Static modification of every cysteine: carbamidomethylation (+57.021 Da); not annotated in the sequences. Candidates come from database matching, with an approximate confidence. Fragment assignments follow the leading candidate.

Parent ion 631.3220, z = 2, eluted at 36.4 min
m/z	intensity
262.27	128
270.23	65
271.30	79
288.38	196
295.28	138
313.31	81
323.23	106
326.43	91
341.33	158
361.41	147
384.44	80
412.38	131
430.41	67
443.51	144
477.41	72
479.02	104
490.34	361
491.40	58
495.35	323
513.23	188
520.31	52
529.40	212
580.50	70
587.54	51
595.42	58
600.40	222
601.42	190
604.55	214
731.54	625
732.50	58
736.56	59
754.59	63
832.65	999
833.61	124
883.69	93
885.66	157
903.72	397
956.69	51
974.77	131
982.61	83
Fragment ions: y7 at 832.65 | y6 at 731.54 | y8 at 903.72 | y4 at 490.34 | y5-H2O at 600.40 | b3 at 288.38 | b4-H2O at 341.33 | y8-H2O at 885.66 | y3 at 361.41 | b5-H2O at 412.38 | y9 at 974.77 | y2 at 262.27 | y7 13C at 833.61 | b9-H2O at 883.69 | b10-H2O at 982.61 | b3-NH3 at 271.30 | b5 at 430.41 | b3-H2O at 270.23 | b8-H2O at 754.59 | y4 13C at 491.40 | y6 13C at 732.50 | y9-H2O at 956.69
Proposed sequence: EGTAATLQEVSR
ID confidence: 99%
Mods: none | Chemical formula: C51H88N16O21 | Error: -1.2 ppm | Explained intensity: 66% | Bonds covered: 7 of 11 | Species: Drosophila melanogaster

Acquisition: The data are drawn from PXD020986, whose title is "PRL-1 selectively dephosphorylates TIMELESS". The sample derives from Drosophila melanogaster. Sample conditions: strain: S2; material: cells, immunoprecipitated gel band. The digestion used trypsin. Spectra were recorded on LTQ Orbitrap Elite using CID fragmentation. MS2 resolution: low (0.5 m/z tolerance).